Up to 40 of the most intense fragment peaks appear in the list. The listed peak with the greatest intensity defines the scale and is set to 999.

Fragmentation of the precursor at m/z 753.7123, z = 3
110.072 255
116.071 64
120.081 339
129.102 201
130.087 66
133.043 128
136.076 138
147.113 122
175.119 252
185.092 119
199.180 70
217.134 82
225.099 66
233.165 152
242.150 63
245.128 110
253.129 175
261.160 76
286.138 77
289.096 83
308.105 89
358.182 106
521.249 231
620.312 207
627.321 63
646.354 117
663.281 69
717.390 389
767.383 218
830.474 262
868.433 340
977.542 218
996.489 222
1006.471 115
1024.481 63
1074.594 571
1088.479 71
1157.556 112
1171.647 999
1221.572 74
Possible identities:
* FLM[+15.9949]HNADKDPPFIAQETLR: 0.90
Modified residues: oxidation on M3; Molecular formula: C101H155N27O30S; Calculated mass: 2258.1154 Da; Intensity explained: 55%; Source protein: Polymerase delta-interacting protein 2 isoform X1 (LOC118274445, A0A9R0DCM4); Position in protein: 181-199; Neutral mass: 2258.115 Da; Residues the ladder does not order: F1-L2, M3-D9, Q15-L18
Marked peaks:
ion	m/z
Imm-H	110.072
Imm-F	120.081
y1	175.119
int. PF-CO	217.134
a2	233.165
int. PF	245.128
b2	261.160
y5	646.354
y6	717.390
y7	830.474
y8	977.542
b9-CH4SO	1024.481
y9	1074.594
b9	1088.479
y10	1171.647

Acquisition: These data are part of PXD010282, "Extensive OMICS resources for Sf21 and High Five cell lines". Species in the dataset: Spodoptera frugiperda and Trichoplusia ni. Sample details: strain: Sf21; material: cells; extract: tryptic peptides, high pH reversed-phase prefractionated; method: MaxQuant Andromeda peak list, HCD FTMS. Proteins were subjected to digestion with trypsin. Peaks come from MaxQuant's processed lists, in which most multiply charged fragments are given as 1+.